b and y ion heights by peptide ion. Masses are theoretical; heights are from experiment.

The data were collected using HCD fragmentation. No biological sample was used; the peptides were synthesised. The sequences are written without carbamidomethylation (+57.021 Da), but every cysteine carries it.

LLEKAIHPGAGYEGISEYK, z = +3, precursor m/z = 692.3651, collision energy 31
147.113 18.0 <y1>
227.175 42.0 <b2>
310.176 52.0 <y2>
356.218 8.0 <b3>
403.250 9.0 <b7^2+>
439.219 5.0 <y3>
480.287 11.0 <b9^2+>
484.313 2.0 <b4>
515.806 7.0 <b10^2+>
526.251 21.0 <y4>
544.317 3.0 <b11^2+>
555.350 13.0 <b5>
625.848 2.0 <b12^2+>
635.801 100.0 <y12^2+>
639.335 2.0 <y5>
668.434 11.0 <b6>
690.370 5.0 <b13^2+>
696.356 24.0 <y6>
704.331 11.0 <y13^2+>
718.880 12.0 <b14^2+>
760.873 2.0 <y14^2+>
775.422 2.0 <b15^2+>
796.391 14.0 <y15^2+>
805.493 68.0 <b7>
825.399 16.0 <y7>
860.439 32.0 <y16^2+>
883.460 2.0 <b17^2+>
924.960 47.0 <y17^2+>
981.502 12.0 <y18^2+>
988.462 8.0 <y8>
1045.484 24.0 <y9>
1116.521 14.0 <y10>
1173.542 21.0 <y11>
1270.595 43.0 <y12>

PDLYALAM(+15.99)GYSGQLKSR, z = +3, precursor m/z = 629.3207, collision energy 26
175.119 3.7 <y1>
213.087 81.5 <b2>
262.151 7.4 <y2>
326.171 55.6 <b3>
344.709 7.4 <y6^2+>
388.225 7.4 <y7^2+>
390.246 7.4 <y3>
489.234 18.5 <b4>
498.267 11.1 <y9^2+>
503.330 7.4 <y4>
560.271 18.5 <b5>
571.785 25.9 <y10^2+>
607.303 77.8 <y11^2+>
663.845 59.3 <y12^2+>
673.356 22.2 <b6>
688.410 11.1 <y6>
699.364 100.0 <y13^2+>
744.393 11.1 <b7>
775.442 33.3 <y7>
780.896 96.3 <y14^2+>
837.438 74.1 <y15^2+>
894.951 59.3 <y16^2+>
938.505 7.4 <y8>
948.450 3.7 <b9>
995.527 25.9 <y9>
1142.562 7.4 <y10>
1213.599 3.7 <y11>

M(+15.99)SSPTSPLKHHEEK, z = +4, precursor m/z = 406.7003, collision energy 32
147.113 21.0 <y1>
235.075 48.0 <b2>
271.632 22.0 <y4^2+>
276.155 22.0 <y2>
322.107 18.0 <b3>
339.854 44.0 <y8^3+>
340.162 8.0 <y5^2+>
368.865 4.0 <y9^3+>
402.547 3.0 <y10^3+>
404.209 17.0 <y6^2+>
405.198 13.0 <y3>
419.159 3.0 <b4>
434.898 36.0 <y11^3+>
460.751 29.0 <y7^2+>
509.277 100.0 <y8^2+>
520.207 5.0 <b5>
542.257 48.0 <y4>
552.793 41.0 <y9^2+>
603.317 26.0 <y10^2+>
651.844 12.0 <y11^2+>
679.316 61.0 <y5>
807.411 33.0 <y6>
920.495 13.0 <y7>
1017.548 7.0 <y8>
1104.580 1.0 <y9>
1205.627 1.0 <y10>

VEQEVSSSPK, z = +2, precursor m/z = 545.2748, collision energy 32
147.113 3.0 <y1>
229.118 62.0 <b2>
244.166 32.0 <y2>
302.669 4.0 <y6^2+>
331.198 16.0 <y3>
357.177 17.0 <b3>
418.230 16.0 <y4>
431.219 8.0 <y8^2+>
486.219 10.0 <b4>
495.741 2.0 <y9^2+>
505.262 77.0 <y5>
585.288 1.0 <b5>
604.330 47.0 <y6>
733.373 61.0 <y7>
861.431 100.0 <y8>
990.474 29.0 <y9>

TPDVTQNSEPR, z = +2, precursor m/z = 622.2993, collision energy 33
175.119 7.0 <y1>
199.108 19.0 <b2>
272.172 70.0 <y2>
314.135 56.0 <b3>
401.214 5.0 <y3>
413.203 23.0 <b4>
416.201 2.0 <y7^2+>
488.246 14.0 <y4>
514.251 5.0 <b5>
523.249 2.0 <y9^2+>
571.775 52.0 <y10^2+>
602.289 29.0 <y5>
642.309 2.0 <b6>
730.348 33.0 <y6>
831.396 100.0 <y7>
843.384 1.0 <b8>
930.464 31.0 <y8>
972.427 3.0 <b9>
1045.491 47.0 <y9>
1142.544 6.0 <y10>